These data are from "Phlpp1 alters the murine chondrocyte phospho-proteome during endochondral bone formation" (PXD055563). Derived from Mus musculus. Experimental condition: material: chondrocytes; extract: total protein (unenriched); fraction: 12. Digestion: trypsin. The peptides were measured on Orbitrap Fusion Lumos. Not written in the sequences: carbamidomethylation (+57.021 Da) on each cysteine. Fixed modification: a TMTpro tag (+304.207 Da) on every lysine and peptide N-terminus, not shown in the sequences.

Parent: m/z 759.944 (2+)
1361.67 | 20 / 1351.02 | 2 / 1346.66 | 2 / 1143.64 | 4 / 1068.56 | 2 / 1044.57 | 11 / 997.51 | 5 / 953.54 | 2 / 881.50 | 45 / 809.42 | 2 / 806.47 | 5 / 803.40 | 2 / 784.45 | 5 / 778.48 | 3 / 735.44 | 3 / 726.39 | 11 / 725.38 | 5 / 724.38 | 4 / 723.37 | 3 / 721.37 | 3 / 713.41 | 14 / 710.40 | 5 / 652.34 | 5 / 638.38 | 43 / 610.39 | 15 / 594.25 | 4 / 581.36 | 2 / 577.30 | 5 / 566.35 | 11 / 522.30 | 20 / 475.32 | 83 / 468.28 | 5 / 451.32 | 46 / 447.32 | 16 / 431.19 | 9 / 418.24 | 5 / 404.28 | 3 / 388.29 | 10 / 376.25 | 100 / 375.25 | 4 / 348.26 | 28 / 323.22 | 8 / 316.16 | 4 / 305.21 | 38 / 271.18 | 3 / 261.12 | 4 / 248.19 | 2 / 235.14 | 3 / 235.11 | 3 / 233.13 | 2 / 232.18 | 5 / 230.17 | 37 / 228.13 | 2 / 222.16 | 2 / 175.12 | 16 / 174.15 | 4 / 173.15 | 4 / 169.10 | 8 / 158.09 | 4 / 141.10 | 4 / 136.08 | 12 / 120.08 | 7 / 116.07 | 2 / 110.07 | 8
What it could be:
1. AVYPAFDK	very high, 99%
Modified residues: only the fixed ones; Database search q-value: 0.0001; Order not fixed by the main ion series: none
Marked peaks: 451.32: y1; 566.35: y2; 713.41: y3; 784.45: y4; 881.50: y5; 1044.57: y6; 1143.64: y7; 376.25: b1; 475.32: b2; 638.38: b3; 735.44: b4; 806.47: b5; 953.54: b6; 1068.56: b7; 348.26: a1; 447.32: a2; 610.39: a3; 778.48: a5; 141.10: int(PA-CO); 169.10: int(PA); 233.13: int(YP-CO); 261.12: int(YP); 316.16: int(PAF); 431.19: int(PAFD); 120.08: immonium F; 136.08: immonium Y; 305.21: intact tag